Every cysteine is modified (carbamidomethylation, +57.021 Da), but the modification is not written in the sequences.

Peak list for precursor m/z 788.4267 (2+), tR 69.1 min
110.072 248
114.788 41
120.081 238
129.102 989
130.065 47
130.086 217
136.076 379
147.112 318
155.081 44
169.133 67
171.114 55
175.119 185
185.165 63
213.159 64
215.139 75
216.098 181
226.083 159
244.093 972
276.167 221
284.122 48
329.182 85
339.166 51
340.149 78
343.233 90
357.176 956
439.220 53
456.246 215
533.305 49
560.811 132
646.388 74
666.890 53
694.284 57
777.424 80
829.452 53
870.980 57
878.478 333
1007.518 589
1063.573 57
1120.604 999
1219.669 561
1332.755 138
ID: NELVIETMLKETR - secure, 99%
Modifications: none; Formula: C67H118N18O23S; Calculated mass: 1574.8338 Da; Precursor error: +3.2 ppm; Bond coverage: 10 of 12; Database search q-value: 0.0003; Order not shown by the fragments: N1-E2, K10-E11
Matched peaks:
110.072 248 none
114.788 41 none
120.081 238 none
129.102 989 none
130.065 47 none
130.086 217 none
136.076 379 none
147.112 318 none
155.081 44 none
169.133 67 none
171.114 55 none
175.119 185 y1
185.165 63 int LV-CO
213.159 64 int LV
215.139 75 none
216.098 181 a2
226.083 159 b2-H2O
244.093 972 b2
276.167 221 y2
284.122 48 none
329.182 85 a3
339.166 51 b3-H2O
340.149 78 b3-NH3
343.233 90 none
357.176 956 b3
439.220 53 b4-NH3
456.246 215 b4
533.305 49 y4
560.811 132 y9++
646.388 74 y5
666.890 53 none
694.284 57 none
777.424 80 y6
829.452 53 none
870.980 57 none
878.478 333 y7
1007.518 589 y8
1063.573 57 none
1120.604 999 y9
1219.669 561 y10
1332.755 138 y11

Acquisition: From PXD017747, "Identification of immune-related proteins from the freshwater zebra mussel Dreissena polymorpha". organism=Dreissena polymorpha. Digested with trypsin. Instrument: Q Exactive HF.